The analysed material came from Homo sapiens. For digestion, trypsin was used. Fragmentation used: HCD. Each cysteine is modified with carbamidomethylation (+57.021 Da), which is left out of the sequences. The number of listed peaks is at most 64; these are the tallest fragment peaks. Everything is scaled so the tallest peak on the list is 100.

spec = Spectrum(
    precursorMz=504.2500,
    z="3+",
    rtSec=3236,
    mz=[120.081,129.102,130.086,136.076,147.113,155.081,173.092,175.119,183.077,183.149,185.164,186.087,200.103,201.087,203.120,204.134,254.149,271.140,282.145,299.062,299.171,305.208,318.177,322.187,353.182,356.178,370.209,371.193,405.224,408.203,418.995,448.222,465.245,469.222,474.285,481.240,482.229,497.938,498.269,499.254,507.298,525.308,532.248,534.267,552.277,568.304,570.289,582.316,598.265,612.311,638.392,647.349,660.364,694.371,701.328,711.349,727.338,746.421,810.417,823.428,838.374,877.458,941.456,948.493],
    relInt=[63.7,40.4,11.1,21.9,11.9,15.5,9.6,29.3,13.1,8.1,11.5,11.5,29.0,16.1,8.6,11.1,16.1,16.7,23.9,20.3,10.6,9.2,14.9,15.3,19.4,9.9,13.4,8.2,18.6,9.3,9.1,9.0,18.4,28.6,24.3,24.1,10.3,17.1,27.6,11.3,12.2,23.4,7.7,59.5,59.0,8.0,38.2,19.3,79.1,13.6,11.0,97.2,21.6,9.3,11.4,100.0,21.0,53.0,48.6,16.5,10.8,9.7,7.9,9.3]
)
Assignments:
m/z 120.081: imm. F
m/z 173.092: a(2)
m/z 175.119: y(1)
m/z 183.077: b(2)-H2O
m/z 200.103: int(AQ)
m/z 201.087: b(2)
m/z 271.140: int(AQA)
m/z 282.145: b(3)-H2O
m/z 299.171: int(VAQ)
m/z 322.187: y(2)
m/z 353.182: b(4)-H2O
m/z 356.178: y(5) 2+
m/z 370.209: int(AVAQ)
m/z 371.193: b(4)
m/z 405.224: y(3)-CH4SO
m/z 469.222: y(3)
m/z 481.240: b(5)-H2O
m/z 482.229: b(5)-NH3
m/z 499.254: b(5)
m/z 534.267: y(4)-CH4SO
m/z 552.277: b(6)-H2O
m/z 570.289: b(6)
m/z 598.265: y(4)
m/z 647.349: y(5)-CH4SO
m/z 701.328: b(7)
m/z 711.349: y(5)
m/z 746.421: y(6)-CH4SO
m/z 810.417: y(6)
m/z 877.458: y(7)-CH4SO
m/z 941.456: y(7)
m/z 948.493: y(8)-CH4SO
Best match: EAVAQAMVLEM[+15.9949]FR
Probability: 99%
Close rivals: nothing close
Elemental formula: C65H107N17O20S2 | Theoretical neutral mass: 1509.7320 Da | Mass error: -2.5 ppm | Precursor neutral mass: 1509.728 Da | Order not shown by the fragments: E1-A2, V3-A4